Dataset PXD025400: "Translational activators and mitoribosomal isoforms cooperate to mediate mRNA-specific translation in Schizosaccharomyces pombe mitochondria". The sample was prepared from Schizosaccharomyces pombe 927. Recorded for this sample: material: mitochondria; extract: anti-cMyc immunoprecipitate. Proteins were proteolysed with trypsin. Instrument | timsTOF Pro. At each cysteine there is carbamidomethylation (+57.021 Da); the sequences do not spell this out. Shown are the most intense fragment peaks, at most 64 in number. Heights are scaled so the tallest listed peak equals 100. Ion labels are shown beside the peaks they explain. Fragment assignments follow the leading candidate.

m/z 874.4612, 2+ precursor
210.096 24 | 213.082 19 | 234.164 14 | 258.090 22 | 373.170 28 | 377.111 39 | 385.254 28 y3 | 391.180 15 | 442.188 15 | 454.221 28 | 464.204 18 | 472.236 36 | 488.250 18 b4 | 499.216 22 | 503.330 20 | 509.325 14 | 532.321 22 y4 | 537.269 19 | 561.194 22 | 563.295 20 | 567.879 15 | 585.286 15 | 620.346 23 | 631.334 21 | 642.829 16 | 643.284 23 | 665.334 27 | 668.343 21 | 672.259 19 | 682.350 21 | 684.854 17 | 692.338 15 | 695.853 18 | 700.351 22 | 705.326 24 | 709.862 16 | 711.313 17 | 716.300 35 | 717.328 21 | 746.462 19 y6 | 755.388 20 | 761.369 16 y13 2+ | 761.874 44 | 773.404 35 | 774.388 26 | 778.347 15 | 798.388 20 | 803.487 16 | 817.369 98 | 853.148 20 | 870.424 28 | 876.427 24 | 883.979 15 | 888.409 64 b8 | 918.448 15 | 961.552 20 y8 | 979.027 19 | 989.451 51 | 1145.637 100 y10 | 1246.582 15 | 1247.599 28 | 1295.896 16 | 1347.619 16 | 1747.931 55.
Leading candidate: IICTDPSTNTLFPLR
Conf.: confident
Lower-ranked matches: nothing close
Precursor error: +5.9 ppm | Bond coverage: 8 of 14 | Protein: Acetyl-CoA carboxylase (cut6, P78820) | Organism: Schizosaccharomyces pombe | Neutral mass: 1746.908 Da